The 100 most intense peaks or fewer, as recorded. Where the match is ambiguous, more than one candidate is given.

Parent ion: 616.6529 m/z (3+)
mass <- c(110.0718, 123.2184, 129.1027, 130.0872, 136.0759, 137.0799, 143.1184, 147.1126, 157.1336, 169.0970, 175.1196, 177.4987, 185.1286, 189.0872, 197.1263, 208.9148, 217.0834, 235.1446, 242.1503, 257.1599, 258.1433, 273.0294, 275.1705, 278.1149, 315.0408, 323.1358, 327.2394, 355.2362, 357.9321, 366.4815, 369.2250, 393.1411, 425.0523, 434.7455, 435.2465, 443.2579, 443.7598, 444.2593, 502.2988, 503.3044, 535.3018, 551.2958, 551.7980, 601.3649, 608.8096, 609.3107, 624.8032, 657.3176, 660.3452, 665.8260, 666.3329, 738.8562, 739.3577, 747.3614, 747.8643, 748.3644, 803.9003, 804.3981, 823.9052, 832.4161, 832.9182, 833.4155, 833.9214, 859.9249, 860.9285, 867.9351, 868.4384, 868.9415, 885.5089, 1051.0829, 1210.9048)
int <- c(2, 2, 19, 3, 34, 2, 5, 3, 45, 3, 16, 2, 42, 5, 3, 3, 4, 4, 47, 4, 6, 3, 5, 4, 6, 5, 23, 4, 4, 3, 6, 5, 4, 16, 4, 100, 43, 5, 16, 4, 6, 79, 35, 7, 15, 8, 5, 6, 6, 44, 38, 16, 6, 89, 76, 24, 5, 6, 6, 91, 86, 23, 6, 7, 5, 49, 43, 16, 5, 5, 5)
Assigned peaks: y1 +R 175.1196; y4 +KTM 535.3018; y7 +PPR 885.5089; y7 2+ 443.2579; y9 2+ +SE 551.2958; y10 2+ +D 608.8096; y11 2+ +N 665.8260; y13 2+ +LY 803.9003; y14 2+ +G 832.4161; y15 2+ +A 867.9351; b2 +IA 185.1286; b3 +G 242.1503; b4 +L 355.2362; b7 +YND 747.3614; y7-NH3 2+ 434.7455; y12-NH3 2+ 738.8562; y14-NH3 2+ 823.9052; a2 157.1336; a4 327.2394; internal-SE-CO 189.0872; internal-SE 217.0834; internal-YN 278.1149; internal-YND 393.1411; imm(Y) 136.0759; imm(Y) isotope 137.0799; y7-NH3 2+ isotope 435.2465; y7 2+ isotope 443.7598; y7 2+ 2nd isotope 444.2593; y9 2+ isotope 551.7980; y10 2+ isotope 609.3107; y11 2+ isotope 666.3329; y12-NH3 2+ isotope 739.3577; b7 isotope 748.3644; y13 2+ isotope 804.3981; y14 2+ isotope 832.9182; y14 2+ 2nd isotope 833.4155; y14 2+ 3rd isotope 833.9214; y15 2+ isotope 868.4384; y15 2+ 2nd isotope 868.9415
Sequence: IAGLYNDSEPPRKTMR
Confidence in the match: 0.99
Mods: none
Mass error: +0.5 ppm
Bond coverage: 10 of 15
Protein match: SAGA-associated factor 29 (SGF29, Q96ES7)
Location: 100-115
Observed mass: 1846.937 Da

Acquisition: The sample is from Homo sapiens. Protease used: trypsin. The experiment used HCD for fragmentation.